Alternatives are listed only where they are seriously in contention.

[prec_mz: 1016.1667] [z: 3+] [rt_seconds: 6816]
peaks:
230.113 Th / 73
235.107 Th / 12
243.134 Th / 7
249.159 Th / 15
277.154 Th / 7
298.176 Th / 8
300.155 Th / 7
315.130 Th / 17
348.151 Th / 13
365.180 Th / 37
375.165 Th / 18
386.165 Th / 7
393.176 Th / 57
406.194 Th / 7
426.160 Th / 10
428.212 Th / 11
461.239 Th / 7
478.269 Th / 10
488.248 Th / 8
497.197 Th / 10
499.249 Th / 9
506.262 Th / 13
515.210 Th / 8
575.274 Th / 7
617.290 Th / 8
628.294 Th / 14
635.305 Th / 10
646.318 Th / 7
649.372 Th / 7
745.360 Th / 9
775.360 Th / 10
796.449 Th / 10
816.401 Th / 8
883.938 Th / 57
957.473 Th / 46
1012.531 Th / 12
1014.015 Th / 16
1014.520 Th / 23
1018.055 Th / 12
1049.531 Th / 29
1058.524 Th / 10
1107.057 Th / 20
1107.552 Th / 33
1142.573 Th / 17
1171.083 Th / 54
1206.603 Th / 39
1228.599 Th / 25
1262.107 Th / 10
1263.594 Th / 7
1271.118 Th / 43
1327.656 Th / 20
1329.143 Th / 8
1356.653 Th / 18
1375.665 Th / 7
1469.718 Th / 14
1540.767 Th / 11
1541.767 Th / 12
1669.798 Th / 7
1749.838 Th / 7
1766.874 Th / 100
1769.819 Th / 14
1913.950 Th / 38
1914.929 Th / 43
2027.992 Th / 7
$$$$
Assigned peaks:
649.372,y5
796.449,y6 +F
1012.531,y8 +SE
1228.599,y10 +SE
1356.653,y11 +Q
1469.718,y12 +L
1540.767,y13 +A
1669.798,y14 +E
1766.874,y15 +P
883.938,y15++
1913.950,y16 +F
957.473,y16++
1014.015,y17++ +I
1049.531,y18++ +A
1107.057,y19++ +D
1142.573,y20++ +A
1171.083,y21++ +G
1206.603,y22++ +A
1271.118,y23++ +E
1327.656,y24++ +I
230.113,b3 +SAA
393.176,b4 +Y
506.262,b5 +I
635.305,b6 +E
1749.838,y15-NH3
1262.107,y23-H2O++
375.165,b4-H2O
488.248,b5-H2O
617.290,b6-H2O
745.360,b8-H2O
816.401,b9-H2O
365.180,a4
478.269,a5
235.107,internal AY
243.134,internal IE
249.159,internal YI-CO
277.154,internal YI
300.155,internal DAI
315.130,internal AGAD
406.194,internal YIE
1014.520,y17++ iso1
1107.552,y19++ iso1
1541.767,y13 iso1
Candidates, best first: {"SAAYIEAGADAIFPEALQSESEFRQFAK": 0.99}
Elemental formula: C137H204N34O45
Cleavages seen: 19 of 27
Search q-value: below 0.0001
Protein: Methylisocitrate lyase (BATR1942_10365, A0ABM5LYM6)
Protein positions: 178-205
Taxon: Bacillus atrophaeus

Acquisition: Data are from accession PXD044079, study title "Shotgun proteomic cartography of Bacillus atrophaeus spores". The sample was sourced from Bacillus atrophaeus ATCC 9372. Recorded for this sample: strain: ATCC 9372; material: spores; extract: SDS-PAGE single band, trypsin digest. Proteins were cut into peptides with trypsin. Data were collected on Q Exactive HF.